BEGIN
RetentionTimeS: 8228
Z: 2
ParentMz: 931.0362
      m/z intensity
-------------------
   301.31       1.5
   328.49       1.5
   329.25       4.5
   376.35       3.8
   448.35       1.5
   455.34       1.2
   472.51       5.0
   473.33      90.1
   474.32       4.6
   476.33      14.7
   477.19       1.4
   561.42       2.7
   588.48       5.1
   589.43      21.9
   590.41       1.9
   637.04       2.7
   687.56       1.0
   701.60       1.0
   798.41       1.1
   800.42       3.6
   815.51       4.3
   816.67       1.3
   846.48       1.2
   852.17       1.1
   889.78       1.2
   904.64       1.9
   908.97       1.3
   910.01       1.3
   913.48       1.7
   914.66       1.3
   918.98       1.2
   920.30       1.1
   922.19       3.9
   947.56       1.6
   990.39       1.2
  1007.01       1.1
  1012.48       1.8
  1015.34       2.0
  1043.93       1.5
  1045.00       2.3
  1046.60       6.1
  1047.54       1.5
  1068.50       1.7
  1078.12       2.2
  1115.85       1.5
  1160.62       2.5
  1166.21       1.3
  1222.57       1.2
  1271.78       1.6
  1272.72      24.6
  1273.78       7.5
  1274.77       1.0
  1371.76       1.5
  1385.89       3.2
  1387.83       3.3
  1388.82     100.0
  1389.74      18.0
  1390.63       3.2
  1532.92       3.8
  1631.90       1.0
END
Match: [TMT6plex]-VFLPC[Carbamidomethyl]TVNLDPK[TMT6plex] (confident)
Chemical formula: C80[13C]8H143N17[15N]2O22S; Theoretical neutral mass: 1860.0585 Da; Bond coverage: 9 of 11; From protein: Kinase D-interacting substrate of 220 kDa (KIDINS220, Q9ULH0); Residues: 1046-1057; Neutral mass: 1860.058 Da
Matched peaks: [(376.35, "y1"), (473.33, "y2"), (588.48, "y3"), (815.51, "y5"), (1272.72, "y9"), (637.04, "y9^2"), (1385.89, "y10"), (1532.92, "y11"), (329.25, "b1"), (476.33, "b2"), (589.43, "b3"), (947.56, "b6"), (1046.60, "b7"), (1160.62, "b8"), (1273.78, "b9"), (1388.82, "b10"), (561.42, "a3"), (922.19, "parent-18^2"), (474.32, "y2+i"), (477.19, "b2+i"), (590.41, "b3+i"), (816.67, "y5+i"), (1047.54, "b7+i"), (1274.77, "b9+i"), (1389.74, "b10+i")]

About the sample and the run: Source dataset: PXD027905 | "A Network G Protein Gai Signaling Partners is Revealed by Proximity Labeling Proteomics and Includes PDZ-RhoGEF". The sample originates from Homo sapiens. Digestion protease: trypsin. Precursors were fragmented using CID; instrument: Orbitrap Fusion. Expect fragment mass errors of up to 0.5 m/z.